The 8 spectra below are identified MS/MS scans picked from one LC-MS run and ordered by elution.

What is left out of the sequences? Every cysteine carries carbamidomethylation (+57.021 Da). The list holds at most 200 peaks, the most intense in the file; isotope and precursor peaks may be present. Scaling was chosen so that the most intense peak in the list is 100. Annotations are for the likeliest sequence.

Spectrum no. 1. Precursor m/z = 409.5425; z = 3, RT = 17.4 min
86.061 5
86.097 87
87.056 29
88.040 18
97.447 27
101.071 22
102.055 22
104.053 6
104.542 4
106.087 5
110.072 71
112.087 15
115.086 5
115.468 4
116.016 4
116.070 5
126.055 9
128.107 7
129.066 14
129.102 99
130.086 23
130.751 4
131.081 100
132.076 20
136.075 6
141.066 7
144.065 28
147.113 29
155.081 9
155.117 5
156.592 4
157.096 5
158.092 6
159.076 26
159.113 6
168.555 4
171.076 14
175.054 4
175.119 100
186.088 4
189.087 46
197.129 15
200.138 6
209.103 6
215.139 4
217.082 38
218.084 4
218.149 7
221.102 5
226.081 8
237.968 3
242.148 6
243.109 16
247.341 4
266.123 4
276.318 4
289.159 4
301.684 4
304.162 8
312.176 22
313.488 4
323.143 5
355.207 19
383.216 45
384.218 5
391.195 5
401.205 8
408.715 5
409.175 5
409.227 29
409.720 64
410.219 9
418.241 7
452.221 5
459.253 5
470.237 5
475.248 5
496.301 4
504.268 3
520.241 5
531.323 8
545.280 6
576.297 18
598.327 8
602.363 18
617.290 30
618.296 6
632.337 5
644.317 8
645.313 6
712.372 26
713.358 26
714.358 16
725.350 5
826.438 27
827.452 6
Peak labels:
- 147.113: y1
- 218.149: y2
- 355.207: y3
- 470.237: y4
- 598.327: y5
- 713.358: y6
- 826.438: y7
- 159.076: b2
- 129.102: y1-H2O
- 130.086: y1-NH3
- 200.138: y2-H2O
- 452.221: y4-H2O
- 141.066: b2-H2O
- 131.081: a2
- 86.097: imm(L/I)
- 87.056: imm(N)
- 88.040: imm(D)
- 101.071: imm(Q)
- 110.072: imm(H)
- 714.358: y6 isotope
Suggested sequence: SANQLDKDHAK
Confidence in the match: 0.99
Not ruled out: nothing close
Calculated monoisotopic mass: 1225.6051 Da | Bond coverage: 8 of 10

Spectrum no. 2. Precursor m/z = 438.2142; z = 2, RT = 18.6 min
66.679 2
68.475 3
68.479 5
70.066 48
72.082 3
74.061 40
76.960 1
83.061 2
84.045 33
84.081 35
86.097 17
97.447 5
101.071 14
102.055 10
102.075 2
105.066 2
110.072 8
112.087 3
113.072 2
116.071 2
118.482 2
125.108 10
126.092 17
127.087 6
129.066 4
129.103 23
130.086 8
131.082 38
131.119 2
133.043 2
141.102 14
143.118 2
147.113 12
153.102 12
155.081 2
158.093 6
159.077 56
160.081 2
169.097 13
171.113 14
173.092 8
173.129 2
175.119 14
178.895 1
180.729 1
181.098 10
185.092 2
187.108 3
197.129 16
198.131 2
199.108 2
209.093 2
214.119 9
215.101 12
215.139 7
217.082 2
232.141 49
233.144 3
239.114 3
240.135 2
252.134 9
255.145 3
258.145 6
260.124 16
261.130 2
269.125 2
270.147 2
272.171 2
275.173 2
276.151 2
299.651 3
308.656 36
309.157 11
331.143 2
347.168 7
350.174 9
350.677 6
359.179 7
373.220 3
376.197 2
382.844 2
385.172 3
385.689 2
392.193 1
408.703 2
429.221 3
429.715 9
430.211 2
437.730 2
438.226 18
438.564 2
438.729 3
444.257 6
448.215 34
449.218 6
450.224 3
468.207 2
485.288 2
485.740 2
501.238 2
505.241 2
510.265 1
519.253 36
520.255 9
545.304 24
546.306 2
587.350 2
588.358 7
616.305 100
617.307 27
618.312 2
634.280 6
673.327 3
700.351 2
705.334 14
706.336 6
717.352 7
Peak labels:
- 175.119: y1
- 232.141: y2
- 347.168: y3
- 448.215: y4
- 519.253: y5
- 616.305: y6
- 308.656: y6++
- 717.352: y7
- 359.179: y7++
- 159.077: b2
- 260.124: b3
- 158.093: y1-NH3
- 501.238: y5-H2O
- 299.651: y6-H2O++
- 350.174: y7-H2O++
- 385.689: y8-H2O++
- 131.082: a2
- 141.102: PA-CO internal
- 155.081: AT-H2O internal
- 169.097: PA internal
- 171.113: TP-CO internal
- 173.092: AT internal
- 181.098: TP-H2O internal
- 199.108: TP internal
- 217.082: TD internal
- 252.134: ATP-H2O internal
- 270.147: ATP internal
- 385.172: PATD internal
- 70.066: imm(P)
- 74.061: imm(T)
- 112.087: imm(R-NH3)
- 160.081: b2 isotope
- 233.144: y2 isotope
- 261.130: b3 isotope
- 309.157: y6++ isotope
- 350.677: y7-H2O++ isotope
- 449.218: y4 isotope
- 450.224: y4 2nd isotope
- 520.255: y5 isotope
- 617.307: y6 isotope
- 618.312: y6 2nd isotope
Suggested sequence: SATPATDGR
Confidence in the match: 0.99
Not ruled out: nothing close
Calculated monoisotopic mass: 874.4145 Da | Bond coverage: 7 of 8

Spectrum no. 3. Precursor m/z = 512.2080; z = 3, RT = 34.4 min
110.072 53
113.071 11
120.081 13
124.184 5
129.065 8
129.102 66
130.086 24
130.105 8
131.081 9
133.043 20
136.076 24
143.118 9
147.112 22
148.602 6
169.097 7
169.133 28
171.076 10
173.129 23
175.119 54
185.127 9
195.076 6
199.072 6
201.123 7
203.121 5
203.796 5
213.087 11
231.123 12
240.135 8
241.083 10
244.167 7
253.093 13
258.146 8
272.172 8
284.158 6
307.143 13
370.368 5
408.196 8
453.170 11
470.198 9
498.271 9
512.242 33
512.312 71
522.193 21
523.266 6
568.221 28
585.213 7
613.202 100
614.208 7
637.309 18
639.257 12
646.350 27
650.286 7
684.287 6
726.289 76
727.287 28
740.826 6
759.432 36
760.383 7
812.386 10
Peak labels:
- 147.112: y1
- 307.143: y2
- 568.221: y4
- 639.257: y5
- 726.289: y6
- 253.093: b2
- 453.170: b4
- 613.202: b5
- 129.102: y1-H2O
- 130.086: y1-NH3
- 240.135: VSA-H2O internal
- 258.146: VSA internal
- 284.158: PVS internal
- 110.072: imm(H)
- 133.043: imm(C(cam))
- 130.105: y1-H2O isotope
- 614.208: b5 isotope
- 727.287: y6 isotope
Suggested sequence: DHAECPVSACTCK
Confidence in the match: 0.99
Not ruled out: nothing close
Calculated monoisotopic mass: 1533.6010 Da | Bond coverage: 8 of 12

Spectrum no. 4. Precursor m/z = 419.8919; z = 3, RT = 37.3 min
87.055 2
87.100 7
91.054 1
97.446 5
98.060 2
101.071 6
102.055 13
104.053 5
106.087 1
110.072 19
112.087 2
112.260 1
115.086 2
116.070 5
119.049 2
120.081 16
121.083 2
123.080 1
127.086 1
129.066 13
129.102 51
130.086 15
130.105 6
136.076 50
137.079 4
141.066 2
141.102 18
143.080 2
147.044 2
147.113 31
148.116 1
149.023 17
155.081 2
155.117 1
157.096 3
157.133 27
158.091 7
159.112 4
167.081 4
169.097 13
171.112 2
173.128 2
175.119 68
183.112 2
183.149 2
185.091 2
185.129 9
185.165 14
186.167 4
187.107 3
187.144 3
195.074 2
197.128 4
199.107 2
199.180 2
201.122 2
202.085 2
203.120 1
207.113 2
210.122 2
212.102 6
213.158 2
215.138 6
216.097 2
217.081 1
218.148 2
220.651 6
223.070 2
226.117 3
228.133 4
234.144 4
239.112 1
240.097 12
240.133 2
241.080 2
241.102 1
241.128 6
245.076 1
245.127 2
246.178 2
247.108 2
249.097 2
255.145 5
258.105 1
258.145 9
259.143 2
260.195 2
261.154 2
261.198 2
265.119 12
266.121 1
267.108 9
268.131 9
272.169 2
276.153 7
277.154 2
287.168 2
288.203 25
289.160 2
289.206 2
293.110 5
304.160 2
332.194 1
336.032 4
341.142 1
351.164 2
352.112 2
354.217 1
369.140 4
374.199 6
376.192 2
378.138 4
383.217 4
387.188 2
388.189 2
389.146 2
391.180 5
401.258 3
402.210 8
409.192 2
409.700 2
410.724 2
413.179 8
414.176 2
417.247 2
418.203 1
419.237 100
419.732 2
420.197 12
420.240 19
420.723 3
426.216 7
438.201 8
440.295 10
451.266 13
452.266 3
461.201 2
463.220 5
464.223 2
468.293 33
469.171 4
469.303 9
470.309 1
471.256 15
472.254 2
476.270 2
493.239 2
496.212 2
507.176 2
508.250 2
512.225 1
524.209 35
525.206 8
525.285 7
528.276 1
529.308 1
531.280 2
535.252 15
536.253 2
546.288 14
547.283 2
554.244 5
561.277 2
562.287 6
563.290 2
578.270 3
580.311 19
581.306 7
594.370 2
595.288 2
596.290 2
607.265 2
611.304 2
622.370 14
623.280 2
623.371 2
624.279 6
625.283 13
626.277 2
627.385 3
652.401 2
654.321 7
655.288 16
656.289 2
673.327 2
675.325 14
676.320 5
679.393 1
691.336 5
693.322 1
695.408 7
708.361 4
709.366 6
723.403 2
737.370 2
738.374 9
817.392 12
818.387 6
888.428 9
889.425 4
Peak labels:
- 147.113: y1
- 351.164: y3
- 438.201: y4
- 535.252: y5
- 268.131: y5++
- 693.322: y7
- 468.293: b4
- 622.370: b6
- 129.102: y1-H2O
- 130.086: y1-NH3
- 471.256: y5-CH4SO
- 241.128: b2-NH3
- 451.266: b4-NH3
- 547.283: b11-H2O++
- 440.295: a4
- 594.370: a6
- 104.053: imm(M)
- 112.087: imm(R-NH3)
- 130.105: y1-H2O isotope
- 148.116: y1 isotope
- 452.266: b4-NH3 isotope
- 536.253: y5 isotope
- 623.371: b6 isotope
Suggested sequence: TRPLPGTPSGM[Oxidation]K
Confidence in the match: 0.90
Not ruled out: nothing close
Calculated monoisotopic mass: 1256.6547 Da | Bond coverage: 7 of 11

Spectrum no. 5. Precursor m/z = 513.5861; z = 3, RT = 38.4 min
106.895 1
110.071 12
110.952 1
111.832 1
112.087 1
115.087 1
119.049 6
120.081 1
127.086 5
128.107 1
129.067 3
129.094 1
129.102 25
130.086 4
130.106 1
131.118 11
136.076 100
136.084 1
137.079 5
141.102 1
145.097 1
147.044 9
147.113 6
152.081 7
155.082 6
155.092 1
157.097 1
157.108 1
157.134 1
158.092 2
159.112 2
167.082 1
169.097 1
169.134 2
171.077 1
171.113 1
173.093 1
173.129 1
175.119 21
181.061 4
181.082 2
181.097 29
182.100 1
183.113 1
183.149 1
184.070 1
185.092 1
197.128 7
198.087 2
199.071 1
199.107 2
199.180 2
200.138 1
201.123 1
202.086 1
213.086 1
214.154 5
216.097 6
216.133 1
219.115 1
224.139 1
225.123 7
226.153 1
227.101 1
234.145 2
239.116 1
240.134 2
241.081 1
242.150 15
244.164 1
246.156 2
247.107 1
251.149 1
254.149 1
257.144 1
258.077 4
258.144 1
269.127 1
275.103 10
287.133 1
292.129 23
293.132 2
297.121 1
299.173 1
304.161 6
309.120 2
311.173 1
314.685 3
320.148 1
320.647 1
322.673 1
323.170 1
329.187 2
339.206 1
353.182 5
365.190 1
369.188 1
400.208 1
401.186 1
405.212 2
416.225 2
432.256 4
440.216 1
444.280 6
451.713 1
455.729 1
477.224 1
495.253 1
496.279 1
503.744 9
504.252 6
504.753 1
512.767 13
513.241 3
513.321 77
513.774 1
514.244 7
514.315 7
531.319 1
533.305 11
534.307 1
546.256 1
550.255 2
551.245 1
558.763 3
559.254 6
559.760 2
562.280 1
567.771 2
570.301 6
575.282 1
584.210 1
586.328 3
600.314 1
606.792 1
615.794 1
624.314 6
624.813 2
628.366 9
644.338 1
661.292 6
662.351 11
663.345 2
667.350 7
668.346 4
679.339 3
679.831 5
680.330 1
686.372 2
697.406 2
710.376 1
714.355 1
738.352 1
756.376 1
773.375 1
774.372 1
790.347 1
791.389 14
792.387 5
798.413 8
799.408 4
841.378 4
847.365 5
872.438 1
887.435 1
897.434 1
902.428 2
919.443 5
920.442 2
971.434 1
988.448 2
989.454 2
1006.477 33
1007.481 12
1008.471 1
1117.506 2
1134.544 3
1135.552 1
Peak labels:
- 175.119: y1
- 304.161: y2
- 432.256: y3
- 533.305: y4
- 662.351: y5
- 791.389: y6
- 919.443: y7
- 1006.477: y8
- 503.744: y8++
- 1134.544: y9
- 567.771: y9++
- 624.314: y10++
- 292.129: b2
- 405.212: b3
- 157.108: y1-H2O
- 158.092: y1-NH3
- 287.133: y2-NH3
- 644.338: y5-H2O
- 322.673: y5-H2O++
- 773.375: y6-H2O
- 902.428: y7-NH3
- 451.713: y7-NH3++
- 989.454: y8-NH3
- 1117.506: y9-NH3
- 558.763: y9-H2O++
- 559.254: y9-NH3++
- 679.339: y11-H2O++
- 679.831: y11-NH3++
- 275.103: b2-NH3
- 198.087: QS-H2O internal
- 214.154: QL-CO internal
- 216.097: QS internal
- 240.134: KE-H2O internal
- 242.150: QL internal
- 258.144: KE internal
- 112.087: imm(R-NH3)
- 136.076: imm(Y)
- 137.079: imm(Y) isotope
- 293.132: b2 isotope
- 534.307: y4 isotope
- 559.760: y9-NH3++ isotope
- 624.813: y10++ isotope
- 680.330: y11-NH3++ isotope
- 774.372: y6-H2O isotope
- 792.387: y6 isotope
- 920.442: y7 isotope
- 1007.481: y8 isotope
- 1135.552: y9 isotope
Suggested sequence: YQLQSQEETKER
Confidence in the match: 0.99
Not ruled out: nothing close
Calculated monoisotopic mass: 1537.7372 Da | Bond coverage: 10 of 11

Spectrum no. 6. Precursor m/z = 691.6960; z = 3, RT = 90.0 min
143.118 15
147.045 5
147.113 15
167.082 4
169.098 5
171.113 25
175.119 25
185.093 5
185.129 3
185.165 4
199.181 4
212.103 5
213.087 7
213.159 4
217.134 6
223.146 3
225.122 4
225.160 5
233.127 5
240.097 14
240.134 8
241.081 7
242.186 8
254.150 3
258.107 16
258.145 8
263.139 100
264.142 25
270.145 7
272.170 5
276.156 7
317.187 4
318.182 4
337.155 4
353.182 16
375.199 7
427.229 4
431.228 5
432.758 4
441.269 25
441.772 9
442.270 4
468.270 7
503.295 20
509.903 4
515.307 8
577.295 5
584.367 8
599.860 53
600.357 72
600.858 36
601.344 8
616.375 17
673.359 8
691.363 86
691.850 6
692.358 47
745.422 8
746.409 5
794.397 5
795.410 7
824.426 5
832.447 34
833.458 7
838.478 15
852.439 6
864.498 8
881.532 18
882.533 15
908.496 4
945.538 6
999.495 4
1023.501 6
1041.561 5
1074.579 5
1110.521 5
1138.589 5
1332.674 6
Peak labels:
- 175.119: y1
- 375.199: y3
- 503.295: y4
- 616.375: y5
- 745.422: y6
- 832.447: y7
- 945.538: y8
- 1074.579: y9
- 1332.674: y11
- 795.410: y13++
- 908.496: y15++
- 258.107: b2
- 999.495: b8
- 240.097: b2-H2O
- 241.081: b2-NH3
- 353.182: b3-H2O
- 852.439: b7-H2O
- 1110.521: b9-H2O
- 442.270: ELKA internal
Suggested sequence: EQLLEKEEEISELKAER
Confidence in the match: 0.99
Not ruled out: nothing close
Calculated monoisotopic mass: 2072.0637 Da | Bond coverage: 11 of 16

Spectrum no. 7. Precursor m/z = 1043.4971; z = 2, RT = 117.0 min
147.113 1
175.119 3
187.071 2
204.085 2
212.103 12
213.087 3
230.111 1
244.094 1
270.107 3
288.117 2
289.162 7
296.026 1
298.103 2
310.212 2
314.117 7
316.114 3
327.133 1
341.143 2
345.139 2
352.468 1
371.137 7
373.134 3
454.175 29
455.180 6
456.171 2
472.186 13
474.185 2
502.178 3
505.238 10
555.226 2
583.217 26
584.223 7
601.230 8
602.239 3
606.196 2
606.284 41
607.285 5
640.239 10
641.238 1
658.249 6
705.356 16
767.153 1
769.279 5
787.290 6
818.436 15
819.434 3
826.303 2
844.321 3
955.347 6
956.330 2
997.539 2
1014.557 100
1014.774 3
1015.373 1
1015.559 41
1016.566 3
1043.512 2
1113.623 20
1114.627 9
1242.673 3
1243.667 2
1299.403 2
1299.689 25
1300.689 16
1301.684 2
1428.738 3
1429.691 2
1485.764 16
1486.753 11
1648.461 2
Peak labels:
- 175.119: y1
- 289.162: y2
- 505.238: y4
- 606.284: y5
- 705.356: y6
- 818.436: y7
- 1014.557: y9
- 1113.623: y10
- 1242.673: y11
- 1299.689: y12
- 1428.738: y13
- 1485.764: y14
- 314.117: b3
- 371.137: b4
- 472.186: b5
- 601.230: b6
- 658.249: b7
- 787.290: b8
- 844.321: b9
- 997.539: y9-NH3
- 454.175: b5-H2O
- 583.217: b6-H2O
- 640.239: b7-H2O
- 769.279: b8-H2O
- 826.303: b9-H2O
- 955.347: b10-H2O
- 956.330: b10-NH3
- 187.071: EG internal
- 244.094: EN internal
- 270.107: GTE-H2O internal
- 288.117: GTE internal
- 298.103: EGE-H2O internal
- 310.212: PVL internal
- 316.114: EGE internal
- 345.139: GTEG internal
- 373.134: EGEG internal
- 455.180: b5-H2O isotope
- 584.223: b6-H2O isotope
- 602.239: b6 isotope
- 607.285: y5 isotope
- 641.238: b7-H2O isotope
- 819.434: y7 isotope
- 1015.559: y9 isotope
- 1016.566: y9 2nd isotope
- 1114.627: y10 isotope
- 1243.667: y11 isotope
- 1300.689: y12 isotope
- 1301.684: y12 2nd isotope
Suggested sequence: [Gln->pyro-Glu]-QMAGTEGEGEVPVLVTSENR
Confidence in the match: 0.90
Not ruled out: nothing close
Calculated monoisotopic mass: 2084.9684 Da | Bond coverage: 15 of 19

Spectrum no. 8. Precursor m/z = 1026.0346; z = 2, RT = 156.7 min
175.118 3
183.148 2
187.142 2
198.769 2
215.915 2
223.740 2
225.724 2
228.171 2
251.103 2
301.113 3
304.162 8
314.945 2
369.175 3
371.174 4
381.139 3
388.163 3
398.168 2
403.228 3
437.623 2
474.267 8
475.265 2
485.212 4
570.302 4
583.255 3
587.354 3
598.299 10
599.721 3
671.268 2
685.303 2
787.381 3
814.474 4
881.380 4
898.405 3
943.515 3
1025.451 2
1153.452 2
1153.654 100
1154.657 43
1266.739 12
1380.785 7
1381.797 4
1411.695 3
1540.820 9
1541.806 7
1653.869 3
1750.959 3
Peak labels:
- 175.118: y1
- 304.162: y2
- 403.228: y3
- 474.267: y4
- 587.354: y5
- 814.474: y7
- 943.515: y8
- 1153.654: y10
- 1266.739: y11
- 1380.785: y12
- 1540.820: y13
- 1750.959: y15
- 301.113: b3
- 398.168: b4
- 898.405: b8
- 381.139: b4-NH3
- 881.380: b8-NH3
- 371.174: PLC internal
- 388.163: LCN internal
- 598.299: PLCNI internal
- 475.265: y4 isotope
- 1154.657: y10 isotope
- 1381.797: y12 isotope
Suggested sequence: GDQPLCNIPIENILAVER
Confidence in the match: 0.99
Not ruled out: nothing close
Calculated monoisotopic mass: 2050.0517 Da | Bond coverage: 13 of 17

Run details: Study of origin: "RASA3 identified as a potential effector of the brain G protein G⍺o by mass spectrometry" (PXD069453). The specimen is from Mus musculus. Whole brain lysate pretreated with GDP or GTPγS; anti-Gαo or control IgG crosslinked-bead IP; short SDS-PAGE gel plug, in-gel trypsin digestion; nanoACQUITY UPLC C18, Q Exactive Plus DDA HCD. Sample details: material: whole brain lysate immunoprecipitate; treatment: anti-Gαo IP, GTPγS; dose: 100 µM nucleotide; extract: gel plug in-gel tryptic digest. Proteolysis was carried out with trypsin. The peptide ions were fragmented by HCD; the mass spectrometer was Q Exactive Plus.